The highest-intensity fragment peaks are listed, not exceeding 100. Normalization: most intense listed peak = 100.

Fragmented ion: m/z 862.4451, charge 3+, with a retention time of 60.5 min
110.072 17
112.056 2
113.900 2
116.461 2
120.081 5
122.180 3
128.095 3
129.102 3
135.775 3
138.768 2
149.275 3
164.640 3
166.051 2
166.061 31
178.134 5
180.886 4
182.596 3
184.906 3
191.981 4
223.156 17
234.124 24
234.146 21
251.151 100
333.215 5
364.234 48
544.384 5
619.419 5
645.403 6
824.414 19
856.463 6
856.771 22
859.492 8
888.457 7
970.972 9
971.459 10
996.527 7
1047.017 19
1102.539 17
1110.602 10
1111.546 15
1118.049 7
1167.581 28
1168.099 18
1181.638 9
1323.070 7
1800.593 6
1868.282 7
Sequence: IHLQTTDYGNFLANHTNPLTVSK at M+1 [fairly confident, 85%]
PTMs: none
Formula: C115H178N32O36
Theoretical neutral mass: 2583.3082 Da
Explained intensity: 62%
Cleavages seen: 11 of 22
Source protein: V-type proton ATPase subunit d 2 (ATP6V0D2, Q8N8Y2)
Position in protein: 47-69
Ions assigned:
251.151: b2
364.234: b3
1167.581: y21^2
234.146: y2
824.414: y22^3
1047.017: y19^2
223.156: a2
1102.539: y20-NH3^2
110.072: imm H
1110.602: y10
970.972: b17^2
1181.638: y11
859.492: y8
888.457: y16^2
1118.049: b20-NH3^2
333.215: y3
120.081: imm F
129.102: y1-H2O

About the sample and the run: Biological source: Homo sapiens. Protease: trypsin. Frag. method: HCD.